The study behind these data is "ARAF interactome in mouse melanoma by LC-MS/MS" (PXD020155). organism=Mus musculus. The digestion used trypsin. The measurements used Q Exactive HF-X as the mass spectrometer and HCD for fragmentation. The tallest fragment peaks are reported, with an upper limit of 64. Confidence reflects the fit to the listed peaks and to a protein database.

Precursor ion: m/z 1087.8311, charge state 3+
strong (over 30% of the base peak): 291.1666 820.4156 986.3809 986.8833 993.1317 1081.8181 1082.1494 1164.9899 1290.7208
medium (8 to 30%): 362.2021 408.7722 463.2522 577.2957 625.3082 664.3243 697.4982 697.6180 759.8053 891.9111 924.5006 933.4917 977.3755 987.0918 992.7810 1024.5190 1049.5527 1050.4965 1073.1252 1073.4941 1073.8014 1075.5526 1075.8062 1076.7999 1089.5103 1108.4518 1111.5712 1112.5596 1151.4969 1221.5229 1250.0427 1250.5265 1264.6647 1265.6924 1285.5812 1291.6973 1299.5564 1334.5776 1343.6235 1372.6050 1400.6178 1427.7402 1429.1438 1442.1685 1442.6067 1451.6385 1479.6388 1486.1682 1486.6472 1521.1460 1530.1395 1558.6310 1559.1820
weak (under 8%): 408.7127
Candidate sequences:
1) AGDS(+79.97)EQTLQNHQQPNGGEPFLIGVSGGTASGK (prob. 50%)
2) AGDSEQT(+79.97)LQNHQQPNGGEPFLIGVSGGTASGK (prob. 25%)
3) something else (prob. 25%)
Positional isomers that this scan does not fully resolve.
Fragment ions for the first candidate:
* 291.1666 = y3
* 362.2021 = y4
* 463.2522 = y5
* 577.2957 = y7
* 664.3243 = y8
* 820.4156 = y10
* 933.4917 = y11
* 1290.7208 = y14
* 986.3809 = b18^2
* 1108.4518 = b20^2
* 1164.9899 = b21^2
* 1221.5229 = b22^2
* 1250.0427 = b23^2
* 1486.1682 = b29^2
* 977.3755 = b18-18^2
* 1334.5776 = b25-17^2
* 1521.1460 = b30-17^2
* 1081.8181 = parent-18^3
* 1082.1494 = parent-17^3
* 986.8833 = b18^2 M+1